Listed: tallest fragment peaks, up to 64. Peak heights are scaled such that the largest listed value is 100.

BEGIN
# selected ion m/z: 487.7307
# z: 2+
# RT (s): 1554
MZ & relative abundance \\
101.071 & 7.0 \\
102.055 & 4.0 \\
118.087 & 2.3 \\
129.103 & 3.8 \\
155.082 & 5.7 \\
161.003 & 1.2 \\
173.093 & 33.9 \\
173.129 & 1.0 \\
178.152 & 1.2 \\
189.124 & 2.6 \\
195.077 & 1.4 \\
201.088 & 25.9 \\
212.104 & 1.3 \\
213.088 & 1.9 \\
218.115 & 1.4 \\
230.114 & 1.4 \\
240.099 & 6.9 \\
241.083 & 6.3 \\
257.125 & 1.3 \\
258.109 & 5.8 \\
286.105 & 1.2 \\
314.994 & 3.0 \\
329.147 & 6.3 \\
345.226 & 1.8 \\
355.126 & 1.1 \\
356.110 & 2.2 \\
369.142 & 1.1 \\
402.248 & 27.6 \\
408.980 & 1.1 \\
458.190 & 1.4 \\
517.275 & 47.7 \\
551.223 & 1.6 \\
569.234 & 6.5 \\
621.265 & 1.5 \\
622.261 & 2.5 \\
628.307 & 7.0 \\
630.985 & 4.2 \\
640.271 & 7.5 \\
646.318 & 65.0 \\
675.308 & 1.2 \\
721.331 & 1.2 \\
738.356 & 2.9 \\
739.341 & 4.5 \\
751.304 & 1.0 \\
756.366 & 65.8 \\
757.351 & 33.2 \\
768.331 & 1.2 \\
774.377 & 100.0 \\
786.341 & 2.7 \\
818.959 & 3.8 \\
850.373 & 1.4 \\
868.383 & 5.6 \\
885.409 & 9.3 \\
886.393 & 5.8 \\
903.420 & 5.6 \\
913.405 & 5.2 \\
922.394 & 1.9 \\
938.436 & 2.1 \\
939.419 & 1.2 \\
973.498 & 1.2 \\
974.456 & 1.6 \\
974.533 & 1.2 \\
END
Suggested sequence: EAGAETRSPG (confidence 0.90) or EAQEDVRQ (confidence 0.05)
More than one peptide fits the precursor and some of the fragments.
Mods: none
Chemical formula: C38H63N13O17
Calculated monoisotopic mass: 973.4465 Da
Precursor error: +0.4 ppm
Matched intensity: 73%
Order not shown by the fragments: E1-A2, T6-S8, P9-G10
Peak identities for the first candidate: 774.377 -> y8, 756.366 -> y8-H2O, 646.318 -> y6, 517.275 -> y5, 173.093 -> y2, 757.351 -> y8-NH3, 201.088 -> b2, 628.307 -> y6-H2O, 240.099 -> b3-H2O, 329.147 -> b4, 258.109 -> b3, 155.082 -> y2-H2O, 102.055 -> a1, 974.456 -> prec, 230.114 -> a3, 458.190 -> b5

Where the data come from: Organism: Homo sapiens. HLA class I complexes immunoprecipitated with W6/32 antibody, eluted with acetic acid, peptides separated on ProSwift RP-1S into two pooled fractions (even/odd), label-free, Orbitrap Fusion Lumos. Sample conditions: strain: HCT116; material: colon cancer cells. Measurement was carried out with no protease digestion. Mass spectrometer used: Orbitrap Fusion Lumos.